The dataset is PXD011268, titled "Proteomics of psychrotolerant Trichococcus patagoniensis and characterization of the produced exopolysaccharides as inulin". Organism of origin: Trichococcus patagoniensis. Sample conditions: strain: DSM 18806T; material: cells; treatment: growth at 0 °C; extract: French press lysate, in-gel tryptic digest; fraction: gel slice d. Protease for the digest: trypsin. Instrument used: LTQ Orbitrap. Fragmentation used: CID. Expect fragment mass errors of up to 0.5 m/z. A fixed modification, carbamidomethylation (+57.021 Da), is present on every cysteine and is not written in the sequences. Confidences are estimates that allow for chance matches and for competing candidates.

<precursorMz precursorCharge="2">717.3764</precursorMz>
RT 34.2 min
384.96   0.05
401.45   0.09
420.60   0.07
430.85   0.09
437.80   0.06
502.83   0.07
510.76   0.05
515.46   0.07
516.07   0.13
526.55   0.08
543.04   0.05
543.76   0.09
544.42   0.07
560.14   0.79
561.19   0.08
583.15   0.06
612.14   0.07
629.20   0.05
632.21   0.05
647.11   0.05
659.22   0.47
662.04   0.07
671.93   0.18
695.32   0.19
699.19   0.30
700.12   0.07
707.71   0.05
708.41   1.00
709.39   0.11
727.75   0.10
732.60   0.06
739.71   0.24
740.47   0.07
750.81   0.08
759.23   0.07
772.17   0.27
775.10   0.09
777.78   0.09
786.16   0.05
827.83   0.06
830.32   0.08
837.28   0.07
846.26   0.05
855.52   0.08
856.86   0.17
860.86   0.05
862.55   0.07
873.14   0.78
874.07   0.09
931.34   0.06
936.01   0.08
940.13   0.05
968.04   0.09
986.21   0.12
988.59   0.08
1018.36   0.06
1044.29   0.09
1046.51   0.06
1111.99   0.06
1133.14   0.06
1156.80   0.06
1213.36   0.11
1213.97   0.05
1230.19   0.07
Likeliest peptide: QGDFITLVGGNGAGK [99%]
Mods: none
Intensity explained: 47%
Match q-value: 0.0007
Taxon: Trichococcus patagoniensis
Precursor neutral mass: 1432.738 Da
Order taken from the database: Q1-F4, G10-K15
Assignments: 430.85: b4-NH3, 502.83: y6, 560.14: y7, 659.22: y8, 662.04: b6, 708.41: parent-H2O 2+, 772.17: y9, 775.10: b7, 873.14: y10, 931.34: b9, 986.21: y11, 1213.36: b13-NH3